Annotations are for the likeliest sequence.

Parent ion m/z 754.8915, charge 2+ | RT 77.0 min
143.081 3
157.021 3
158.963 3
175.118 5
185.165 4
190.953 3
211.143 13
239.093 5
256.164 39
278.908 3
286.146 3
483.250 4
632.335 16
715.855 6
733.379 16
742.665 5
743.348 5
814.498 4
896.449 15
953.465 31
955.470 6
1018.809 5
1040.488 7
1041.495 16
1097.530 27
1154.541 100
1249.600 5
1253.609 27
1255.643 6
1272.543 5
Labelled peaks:
175.12,y1 +R
632.34,y6
733.38,y7 +T
896.45,y8 +Y
953.47,y9 +G
1040.49,y10 +S
1097.53,y11 +G
1154.54,y12 +G
1253.61,y13 +V
143.08,b2 +AA
256.16,b3 +I
Sequence: AAIVGGSGYTGSELAR - confident
Chemical formula: C64H105N19O23
Calculated mass: 1507.7631 Da
Error: +3.6 ppm
Bond coverage: 10 of 15
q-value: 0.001
Source protein: N-acetyl-gamma-glutamyl-phosphate reductase (argC, R9T5Z4)
Measured neutral mass: 1507.768 Da

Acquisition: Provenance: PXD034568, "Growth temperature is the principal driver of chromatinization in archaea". The study asks what drives the large variation in nucleoid-associated protein (NAP) abundance across archaea, combining phylogenomics with quantitative proteomics. This deposit holds whole-cell extract proteomes of Methanomassiliicoccus luminyensis, used to measure relative NAP investment as a fraction of total protein. Sample details: organism: Methanomassiliicoccus luminyensis; strain: DSM 25720; material: cells; extract: whole cell extract; time: 10 days growth. Protein digestion was performed with trypsin. Peptides were fragmented with HCD and the spectra were recorded on Q Exactive.